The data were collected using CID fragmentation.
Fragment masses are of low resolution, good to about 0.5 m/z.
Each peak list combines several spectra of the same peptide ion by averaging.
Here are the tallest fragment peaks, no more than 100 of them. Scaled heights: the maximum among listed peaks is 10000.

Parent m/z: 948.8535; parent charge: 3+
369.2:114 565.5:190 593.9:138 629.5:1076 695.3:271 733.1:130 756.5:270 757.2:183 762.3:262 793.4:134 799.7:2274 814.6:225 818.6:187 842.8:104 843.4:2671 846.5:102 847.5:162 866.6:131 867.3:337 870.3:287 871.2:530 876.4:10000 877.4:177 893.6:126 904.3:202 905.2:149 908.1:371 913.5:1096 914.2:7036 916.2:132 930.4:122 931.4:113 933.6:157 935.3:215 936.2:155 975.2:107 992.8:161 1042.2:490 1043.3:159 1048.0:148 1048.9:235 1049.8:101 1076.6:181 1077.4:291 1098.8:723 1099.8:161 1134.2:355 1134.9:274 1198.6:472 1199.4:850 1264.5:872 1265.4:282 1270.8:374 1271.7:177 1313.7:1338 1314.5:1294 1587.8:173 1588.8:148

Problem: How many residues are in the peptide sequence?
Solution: The peptide is 21 residues long.

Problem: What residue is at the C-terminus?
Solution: Serine, i.e. S.

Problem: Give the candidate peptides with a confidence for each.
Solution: (itraq8)-K(itraq8)GTSFGAPC(cam)LLENVLAEMVIS
Confidence: 99%

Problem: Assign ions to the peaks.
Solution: y7 (762.3) | b7 2+ (629.5) | b10 2+ (814.6) | b11 2+ (871.2) | b12 2+ (935.3) | b14 2+ (1042.2) | b15 2+ (1098.8) | b16 2+ (1134.2) | b17 2+ (1198.6) | b18 2+ (1264.5) | b19 3+ (876.4) | b20 3+ (914.2) | y8-H2O (843.4) | b19 2+ or y12-NH3 (1313.7)

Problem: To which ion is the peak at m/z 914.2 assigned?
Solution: m/z 914.2 is labelled b20 3+, which refers to the first 20 residues (KGTSFGAPCLLENVLAEMVI), charge 3+.

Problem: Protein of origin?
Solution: Glutamate-1-semialdehyde 2,1-aminomutase 1, chloroplastic (GSA1, P42799), residues 130 to 150 (shared; other genes: 1).

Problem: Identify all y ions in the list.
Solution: y7.

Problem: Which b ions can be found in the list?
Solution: b7, b10, b11, b12, b14, b15, b16, b17, b18, b19 and b20.